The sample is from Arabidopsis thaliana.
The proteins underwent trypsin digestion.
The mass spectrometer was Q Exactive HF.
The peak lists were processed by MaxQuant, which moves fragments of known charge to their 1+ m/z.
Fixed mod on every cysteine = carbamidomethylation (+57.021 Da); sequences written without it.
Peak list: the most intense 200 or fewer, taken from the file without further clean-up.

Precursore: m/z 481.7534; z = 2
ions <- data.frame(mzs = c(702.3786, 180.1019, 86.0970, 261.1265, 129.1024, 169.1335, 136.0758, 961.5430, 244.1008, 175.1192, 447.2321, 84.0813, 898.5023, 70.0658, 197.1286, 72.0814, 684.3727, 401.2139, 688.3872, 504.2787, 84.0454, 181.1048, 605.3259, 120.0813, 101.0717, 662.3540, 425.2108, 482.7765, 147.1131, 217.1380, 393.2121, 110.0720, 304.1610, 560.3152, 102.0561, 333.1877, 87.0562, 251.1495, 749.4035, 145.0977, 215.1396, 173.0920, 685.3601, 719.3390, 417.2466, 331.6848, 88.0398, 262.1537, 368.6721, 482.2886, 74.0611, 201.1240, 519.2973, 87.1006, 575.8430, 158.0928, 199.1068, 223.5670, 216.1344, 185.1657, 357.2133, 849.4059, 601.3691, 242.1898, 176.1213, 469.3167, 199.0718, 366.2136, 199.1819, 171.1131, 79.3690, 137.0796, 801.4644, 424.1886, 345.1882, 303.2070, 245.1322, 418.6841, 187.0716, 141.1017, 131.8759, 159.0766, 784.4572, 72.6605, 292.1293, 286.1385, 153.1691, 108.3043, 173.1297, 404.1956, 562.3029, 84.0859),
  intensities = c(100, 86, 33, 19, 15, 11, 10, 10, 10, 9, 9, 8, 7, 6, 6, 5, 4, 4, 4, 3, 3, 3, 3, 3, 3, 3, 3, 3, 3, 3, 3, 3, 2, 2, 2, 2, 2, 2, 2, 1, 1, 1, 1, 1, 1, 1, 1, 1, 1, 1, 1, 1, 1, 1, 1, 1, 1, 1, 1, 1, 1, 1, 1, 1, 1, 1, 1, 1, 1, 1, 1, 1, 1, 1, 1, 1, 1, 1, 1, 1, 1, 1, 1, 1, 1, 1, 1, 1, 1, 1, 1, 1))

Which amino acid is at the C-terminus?
R (arginine).

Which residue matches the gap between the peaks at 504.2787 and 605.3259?
Gap: 101.0472 | Match: threonine (T) | Residue mass: 101.0477

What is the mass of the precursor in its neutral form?
Applying (m/z − 1.00728) × 2 yields 961.492 Da.

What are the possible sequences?
LM(+15.99)PTSLER [0.99]

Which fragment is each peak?
y1 (175.1192) | y2 (304.1610) | y3 (417.2466) | y4 (504.2787) | y5 (605.3259) | y6 (702.3786) | y7++ (425.2108) | b2 (261.1265) | y1-NH3 (158.0928) | y6-H2O (684.3727) | y7-CH4SO++ (393.2121) | b2-CH4SO (197.1286) | PT-CO internal (171.1131) | SL-CO internal (173.1297) | PT internal (199.1068) | SL internal (201.1240) | PTS internal (286.1385) | imm P (70.0658) | imm T (74.0611) | imm E-H2O (84.0454) | imm L/I (86.0970) | imm E (102.0561) | imm L/I 13C (87.1006) | y1 13C (176.1213)

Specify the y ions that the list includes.
y1, y2, y3, y4, y5, y6 and y7.

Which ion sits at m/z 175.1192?
The ion y1 gives the peak at m/z 175.1192; it corresponds to the last residue (R), charge 1+.

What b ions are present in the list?
b2.